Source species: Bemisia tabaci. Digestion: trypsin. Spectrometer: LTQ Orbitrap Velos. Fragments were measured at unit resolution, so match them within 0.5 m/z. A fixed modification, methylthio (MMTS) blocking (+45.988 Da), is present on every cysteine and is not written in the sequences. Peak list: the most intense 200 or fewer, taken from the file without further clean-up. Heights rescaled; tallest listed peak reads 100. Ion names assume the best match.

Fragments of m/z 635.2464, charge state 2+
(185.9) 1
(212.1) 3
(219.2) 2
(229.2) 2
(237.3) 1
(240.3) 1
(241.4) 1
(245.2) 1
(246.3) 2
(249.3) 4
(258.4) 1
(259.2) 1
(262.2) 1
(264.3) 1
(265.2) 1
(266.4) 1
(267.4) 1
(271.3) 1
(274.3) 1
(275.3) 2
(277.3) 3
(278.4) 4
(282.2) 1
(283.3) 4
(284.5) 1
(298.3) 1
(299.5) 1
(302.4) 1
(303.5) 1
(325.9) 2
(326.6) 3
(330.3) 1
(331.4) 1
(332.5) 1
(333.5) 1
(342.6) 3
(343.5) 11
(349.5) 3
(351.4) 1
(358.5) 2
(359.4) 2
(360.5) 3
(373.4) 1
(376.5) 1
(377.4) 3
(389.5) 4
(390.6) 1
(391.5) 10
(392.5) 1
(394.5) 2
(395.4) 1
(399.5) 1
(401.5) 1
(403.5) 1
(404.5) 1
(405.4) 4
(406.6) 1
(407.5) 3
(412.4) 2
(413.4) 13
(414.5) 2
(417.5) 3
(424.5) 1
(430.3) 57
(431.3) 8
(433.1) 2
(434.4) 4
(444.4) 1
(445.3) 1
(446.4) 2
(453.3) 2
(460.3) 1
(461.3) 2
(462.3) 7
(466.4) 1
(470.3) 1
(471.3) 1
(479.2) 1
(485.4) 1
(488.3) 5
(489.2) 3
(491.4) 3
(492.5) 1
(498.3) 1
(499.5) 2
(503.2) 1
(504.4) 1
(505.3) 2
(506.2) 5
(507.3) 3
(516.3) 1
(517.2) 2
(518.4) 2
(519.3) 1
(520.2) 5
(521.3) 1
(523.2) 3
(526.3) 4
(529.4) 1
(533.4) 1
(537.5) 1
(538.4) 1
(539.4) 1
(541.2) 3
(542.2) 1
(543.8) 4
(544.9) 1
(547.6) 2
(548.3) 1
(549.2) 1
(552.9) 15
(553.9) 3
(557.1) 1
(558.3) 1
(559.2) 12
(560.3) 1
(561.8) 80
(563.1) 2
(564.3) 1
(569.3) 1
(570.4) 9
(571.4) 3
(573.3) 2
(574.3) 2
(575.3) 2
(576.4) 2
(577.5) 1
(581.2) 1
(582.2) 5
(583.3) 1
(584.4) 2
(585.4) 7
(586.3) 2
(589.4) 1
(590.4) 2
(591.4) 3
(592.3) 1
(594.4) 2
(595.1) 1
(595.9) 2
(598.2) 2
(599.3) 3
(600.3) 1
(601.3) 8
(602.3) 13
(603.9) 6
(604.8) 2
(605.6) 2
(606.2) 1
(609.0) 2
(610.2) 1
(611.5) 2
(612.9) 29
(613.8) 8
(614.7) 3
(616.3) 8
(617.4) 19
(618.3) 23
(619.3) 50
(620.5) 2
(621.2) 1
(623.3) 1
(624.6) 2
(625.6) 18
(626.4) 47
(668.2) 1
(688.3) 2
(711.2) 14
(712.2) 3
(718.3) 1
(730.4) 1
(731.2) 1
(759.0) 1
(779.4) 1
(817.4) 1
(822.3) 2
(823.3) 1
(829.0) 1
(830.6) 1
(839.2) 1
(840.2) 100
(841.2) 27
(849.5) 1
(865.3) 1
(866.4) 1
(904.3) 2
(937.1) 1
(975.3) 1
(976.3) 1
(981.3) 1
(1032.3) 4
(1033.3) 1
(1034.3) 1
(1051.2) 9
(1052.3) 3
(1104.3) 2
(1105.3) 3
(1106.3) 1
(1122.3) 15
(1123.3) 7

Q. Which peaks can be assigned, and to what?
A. y2 (219.2); y4 (430.3); y4 isotope (431.3); b4 (453.3); y5-H2O (541.2); y5-H2O isotope (542.2); y5 (559.2); y5 isotope (560.3); b10++ (561.8); b5 (582.2); b5 isotope (583.3); prec-H2O++ (626.4); y6 (688.3); b6 (711.2); b6 isotope (712.2); b7 (840.2); b7 isotope (841.2); b9 (1051.2); b9 isotope (1052.3); b10-NH3 (1105.3); b10-NH3 isotope (1106.3); b10 (1122.3); b10 isotope (1123.3)

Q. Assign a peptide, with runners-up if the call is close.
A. HEGEEEEPNAE - confident, 99%

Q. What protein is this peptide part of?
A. Acidic leucine-rich nuclear phosphoprotein 32 family member A (BEMITA_LOCUS7845, A0A9P0ACN9), residues 261 to 271.

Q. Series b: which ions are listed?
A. b4, b5, b6, b7, b9 and b10.

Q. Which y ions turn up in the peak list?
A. y2, y4, y5 and y6.

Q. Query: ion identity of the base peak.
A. The ion b7 accounts for m/z 840.2: the first 7 residues (HEGEEEE), charge 1+.